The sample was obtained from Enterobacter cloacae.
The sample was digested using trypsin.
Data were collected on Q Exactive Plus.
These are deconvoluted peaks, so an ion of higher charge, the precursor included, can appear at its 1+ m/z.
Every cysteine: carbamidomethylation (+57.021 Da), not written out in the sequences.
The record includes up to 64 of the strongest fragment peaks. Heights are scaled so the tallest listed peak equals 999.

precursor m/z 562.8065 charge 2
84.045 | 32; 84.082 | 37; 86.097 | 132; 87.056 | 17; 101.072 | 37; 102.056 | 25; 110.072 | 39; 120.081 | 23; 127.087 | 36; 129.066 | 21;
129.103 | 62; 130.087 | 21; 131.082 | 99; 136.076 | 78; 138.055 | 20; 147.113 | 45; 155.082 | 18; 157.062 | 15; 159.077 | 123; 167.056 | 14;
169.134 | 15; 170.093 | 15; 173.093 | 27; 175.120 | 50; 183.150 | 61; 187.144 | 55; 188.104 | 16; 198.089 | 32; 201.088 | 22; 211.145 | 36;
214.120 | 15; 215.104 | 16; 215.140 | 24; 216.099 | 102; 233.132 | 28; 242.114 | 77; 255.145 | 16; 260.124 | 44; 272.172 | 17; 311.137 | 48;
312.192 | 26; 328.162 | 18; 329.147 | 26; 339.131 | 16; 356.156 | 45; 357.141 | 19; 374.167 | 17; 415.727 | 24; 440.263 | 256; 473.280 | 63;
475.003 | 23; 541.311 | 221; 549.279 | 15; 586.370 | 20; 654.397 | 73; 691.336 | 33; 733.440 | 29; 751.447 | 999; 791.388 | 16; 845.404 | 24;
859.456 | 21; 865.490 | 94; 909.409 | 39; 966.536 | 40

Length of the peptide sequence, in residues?
Number of residues: 11.

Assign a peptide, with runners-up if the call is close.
{"SATNPITPAPR": "confident, 99%"}

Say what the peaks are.
y(1) (175.120), y(2) (272.172), y(4) (440.263), y(5) (541.311), y(6) (654.397), y(7) (751.447), y(8) (865.490), y(9) (966.536), b(2) (159.077), b(3) (260.124), b(4) (374.167), y(2)-NH3 (255.145), y(7)-H2O (733.440), b(3)-H2O (242.114), b(4)-H2O (356.156), b(4)-NH3 (357.141), a(2) (131.082), int AT-H2O (155.082), int AT (173.093), int PI-CO (183.150), int IT-CO (187.144), int TN-CO (188.104), int TN-H2O (198.089), int PI (211.145), int IT (215.140), int TN (216.099), int PIT (312.192), Imm-L/I (86.097), Imm-N (87.056)

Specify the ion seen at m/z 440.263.
The peak at m/z 440.263 is assigned to y(4), which represents the last 4 residues (PAPR), charge 1+.

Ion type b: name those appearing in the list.
b2, b3 and b4.

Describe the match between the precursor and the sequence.
Error in ppm: -0.1 (calculated m/z 562.8066).